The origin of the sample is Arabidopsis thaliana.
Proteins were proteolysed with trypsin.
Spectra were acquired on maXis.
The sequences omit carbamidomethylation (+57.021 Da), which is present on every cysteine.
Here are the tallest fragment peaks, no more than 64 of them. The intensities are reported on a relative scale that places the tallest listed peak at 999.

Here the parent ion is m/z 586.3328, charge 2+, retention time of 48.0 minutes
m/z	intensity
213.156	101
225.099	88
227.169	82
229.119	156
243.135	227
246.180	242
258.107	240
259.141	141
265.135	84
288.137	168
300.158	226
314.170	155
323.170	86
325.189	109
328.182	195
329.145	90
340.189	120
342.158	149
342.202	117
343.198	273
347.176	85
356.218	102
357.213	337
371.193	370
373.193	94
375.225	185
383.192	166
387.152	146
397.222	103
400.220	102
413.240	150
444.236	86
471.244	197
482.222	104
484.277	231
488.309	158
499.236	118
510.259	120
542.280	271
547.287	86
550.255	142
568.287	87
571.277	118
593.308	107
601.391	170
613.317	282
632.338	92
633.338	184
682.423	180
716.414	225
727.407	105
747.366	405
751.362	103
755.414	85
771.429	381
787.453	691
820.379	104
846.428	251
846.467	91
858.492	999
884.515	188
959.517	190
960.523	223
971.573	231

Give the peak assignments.
246.180 -> y2; 258.107 -> int(AAD); 314.170 -> b3; 342.202 -> int(DLL); 356.218 -> int(LLE); 357.213 -> y3-H2O; 371.193 -> int(IAAD); 375.225 -> y3; 413.240 -> int(ADLL); 471.244 -> int(DLLE); 488.309 -> y4; 571.277 -> b6; 601.391 -> y5; 716.414 -> y6; 787.453 -> y7; 858.492 -> y8; 971.573 -> y9

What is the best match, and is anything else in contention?
AEIAADLLEVK (very high)

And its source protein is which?
Phosphatidate phosphatase PAH2 (PAH2, Q9FMN2), residues 174 to 184; it is shared, with other genes numbering 2.

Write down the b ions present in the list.
b3 and b6.